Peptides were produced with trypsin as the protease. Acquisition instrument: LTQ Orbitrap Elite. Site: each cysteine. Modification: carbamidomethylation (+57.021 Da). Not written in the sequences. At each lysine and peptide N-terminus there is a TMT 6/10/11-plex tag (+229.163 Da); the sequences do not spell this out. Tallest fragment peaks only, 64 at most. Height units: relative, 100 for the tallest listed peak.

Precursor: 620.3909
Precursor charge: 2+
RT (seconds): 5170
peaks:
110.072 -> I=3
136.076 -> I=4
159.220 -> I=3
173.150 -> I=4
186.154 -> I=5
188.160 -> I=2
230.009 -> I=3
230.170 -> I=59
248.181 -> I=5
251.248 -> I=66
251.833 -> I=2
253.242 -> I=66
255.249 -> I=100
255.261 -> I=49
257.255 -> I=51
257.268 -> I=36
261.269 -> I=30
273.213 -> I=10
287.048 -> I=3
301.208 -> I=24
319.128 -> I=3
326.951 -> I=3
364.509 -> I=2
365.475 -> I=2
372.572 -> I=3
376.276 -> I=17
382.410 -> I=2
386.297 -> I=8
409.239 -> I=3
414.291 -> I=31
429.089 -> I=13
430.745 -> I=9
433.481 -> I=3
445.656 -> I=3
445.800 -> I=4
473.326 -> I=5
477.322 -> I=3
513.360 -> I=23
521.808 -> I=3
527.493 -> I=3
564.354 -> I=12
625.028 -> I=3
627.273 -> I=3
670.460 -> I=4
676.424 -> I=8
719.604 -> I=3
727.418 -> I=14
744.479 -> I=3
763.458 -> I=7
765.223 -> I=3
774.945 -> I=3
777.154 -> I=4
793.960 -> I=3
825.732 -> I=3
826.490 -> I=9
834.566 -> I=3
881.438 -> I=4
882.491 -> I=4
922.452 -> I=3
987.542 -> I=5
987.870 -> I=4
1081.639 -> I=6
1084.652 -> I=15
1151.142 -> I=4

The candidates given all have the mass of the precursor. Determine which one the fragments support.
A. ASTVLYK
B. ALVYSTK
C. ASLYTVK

B

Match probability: 99%
Fragment annotation:
136.08	immonium Y
230.17	whole tag
273.21	a1
301.21	b1
376.28	y1
386.30	a2
414.29	b2
477.32	y2
513.36	b3
564.35	y3
676.42	b4
727.42	y4
763.46	b5
826.49	y5